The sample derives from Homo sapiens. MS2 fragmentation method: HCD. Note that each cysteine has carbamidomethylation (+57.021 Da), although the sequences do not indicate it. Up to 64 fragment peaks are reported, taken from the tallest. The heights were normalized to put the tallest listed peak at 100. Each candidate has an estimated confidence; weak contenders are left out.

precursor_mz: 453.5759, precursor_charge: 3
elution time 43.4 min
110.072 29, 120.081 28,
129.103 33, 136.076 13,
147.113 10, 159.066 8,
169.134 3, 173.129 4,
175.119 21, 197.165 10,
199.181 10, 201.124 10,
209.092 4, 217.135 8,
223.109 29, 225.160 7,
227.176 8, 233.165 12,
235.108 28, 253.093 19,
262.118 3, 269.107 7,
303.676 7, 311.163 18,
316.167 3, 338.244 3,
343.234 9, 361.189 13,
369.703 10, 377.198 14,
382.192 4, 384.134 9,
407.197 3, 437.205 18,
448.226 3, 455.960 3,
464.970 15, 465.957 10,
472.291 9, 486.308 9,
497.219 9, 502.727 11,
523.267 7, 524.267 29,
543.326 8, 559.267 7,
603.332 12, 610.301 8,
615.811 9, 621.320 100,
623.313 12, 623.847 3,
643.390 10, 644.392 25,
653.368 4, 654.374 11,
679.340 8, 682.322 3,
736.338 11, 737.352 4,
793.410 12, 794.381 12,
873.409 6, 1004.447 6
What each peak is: 175.119 [y1]; 377.198 [y3]; 524.267 [y4]; 621.320 [y5]; 311.163 [y5(2+)]; 873.409 [y7]; 437.205 [y7(2+)]; 1004.447 [y8]; 502.727 [y8(2+)]; 559.267 [y9(2+)]; 615.811 [y10(2+)]; 486.308 [b4]; 369.703 [b6(2+)]; 225.160 [b2-17]; 338.244 [b3-17]; 169.134 [b3-18(2+)]; 303.676 [b5-17(2+)]; 361.189 [b6-17(2+)]; 199.181 [II-28 internal]; 227.176 [II internal]; 253.093 [HD internal]; 269.107 [MH internal]; 316.167 [PFA internal]; 382.192 [IMH internal]; 384.134 [MHD internal]; 497.219 [IMHD internal]; 110.072 [immonium H]; 120.081 [immonium F]
Putative peptide: KIIMHDPFAMR
How sure: 0.99
PTMs: none
Chemical formula: C61H99N17O14S2
Calculated monoisotopic mass: 1357.6999 Da
Bonds covered: 8 of 10
Precursor neutral mass: 1357.706 Da
Order not fixed by the main ion series: H5-D6, A9-M10